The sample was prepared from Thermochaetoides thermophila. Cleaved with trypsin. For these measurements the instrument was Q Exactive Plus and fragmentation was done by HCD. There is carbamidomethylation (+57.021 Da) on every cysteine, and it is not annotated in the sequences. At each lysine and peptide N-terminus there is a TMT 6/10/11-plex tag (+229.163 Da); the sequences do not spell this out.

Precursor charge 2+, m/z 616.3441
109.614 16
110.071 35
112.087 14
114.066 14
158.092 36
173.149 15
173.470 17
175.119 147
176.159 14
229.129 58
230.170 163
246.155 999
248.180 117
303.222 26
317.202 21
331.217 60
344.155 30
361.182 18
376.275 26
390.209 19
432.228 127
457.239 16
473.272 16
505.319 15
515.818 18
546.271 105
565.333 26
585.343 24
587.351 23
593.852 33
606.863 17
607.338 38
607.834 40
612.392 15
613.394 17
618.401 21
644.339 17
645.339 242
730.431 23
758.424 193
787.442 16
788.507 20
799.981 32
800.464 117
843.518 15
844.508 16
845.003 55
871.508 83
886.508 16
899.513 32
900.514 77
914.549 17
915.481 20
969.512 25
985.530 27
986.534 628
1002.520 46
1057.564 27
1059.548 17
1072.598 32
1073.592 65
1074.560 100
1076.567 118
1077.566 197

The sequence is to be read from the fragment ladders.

Precursor record: m/z 616.3441 | charge 2+ | neutral mass 1230.674 Da.

y-ion series, C-terminus onward, starting at 19.018 (water plus a proton):
y1 175.119: +156.101 = R
y2 246.155: +71.036 = A
y3 361.182: +115.027 = D
y5 587.351: +226.169 = a gap consistent with L/I + L/I
y7 800.464: +213.113 = a gap, perhaps G + R, or N + V
y8 915.481: +115.017 = D
End of the y ladder to MH+: 316.20 = S with the terminal +229.16

b ions: N-terminus first, starting mass one proton (1.007):
b1 317.202: +316.195 = S with the terminal +229.16
b2 432.228: +115.026 = D
b3 546.271: +114.043 = N
b4 645.339: +99.068 = V
b5 758.424: +113.085 = L/I
b6 871.508: +113.084 = L/I
b7 986.534: +115.026 = D
b8 1057.564: +71.030 = A
End of the b ladder to MH+ - H2O: 156.11 = R

Result: SDNVLLDAR, 1230.677 Da (calculated). Caveat: nothing in these steps tells L from I.

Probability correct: 0.99
Annotated peaks: 112.087 Imm-R-NH3; 158.092 y1-NH3; 175.119 y1; 229.129 y2-NH3; 230.170 tag ion; 246.155 y2; 317.202 b1; 344.155 y3-NH3; 361.182 y3; 432.228 b2; 457.239 y4-NH3; 546.271 b3; 587.351 y5; 607.338 parent-H2O(2+); 607.834 parent-NH3(2+); 645.339 b4; 730.431 a5; 758.424 b5; 800.464 y7; 843.518 a6; 871.508 b6; 915.481 y8; 969.512 b7-NH3; 986.534 b7; 1057.564 b8